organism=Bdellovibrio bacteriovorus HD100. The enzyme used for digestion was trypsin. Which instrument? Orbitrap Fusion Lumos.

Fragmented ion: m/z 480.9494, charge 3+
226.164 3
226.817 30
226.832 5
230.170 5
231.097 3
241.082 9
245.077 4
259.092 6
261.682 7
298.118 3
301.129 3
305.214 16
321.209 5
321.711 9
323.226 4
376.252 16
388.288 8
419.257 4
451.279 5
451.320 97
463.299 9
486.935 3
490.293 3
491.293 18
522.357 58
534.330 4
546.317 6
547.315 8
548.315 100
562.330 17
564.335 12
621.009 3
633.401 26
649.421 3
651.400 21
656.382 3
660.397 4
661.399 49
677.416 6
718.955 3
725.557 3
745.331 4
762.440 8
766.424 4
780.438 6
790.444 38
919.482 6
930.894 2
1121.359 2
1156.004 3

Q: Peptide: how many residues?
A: Residues: 7.

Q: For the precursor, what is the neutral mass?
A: A neutral mass of 1439.826 Da follows from (m/z − 1.00728) × 3.

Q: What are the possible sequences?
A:
1. [TMTpro]-WGIEEAK[TMTpro] (confident)

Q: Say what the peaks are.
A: 226.164 [y1^2]; 231.097 [EE-CO internal]; 241.082 [EE-H2O internal]; 259.092 [EE internal]; 261.682 [y2^2]; 305.214 [whole tag]; 451.320 [y1]; 463.299 [a1]; 491.293 [b1]; 522.357 [y2]; 548.315 [b2]; 633.401 [a3]; 651.400 [y3]; 661.399 [b3]; 780.438 [y4]; 790.444 [b4]; 919.482 [b5]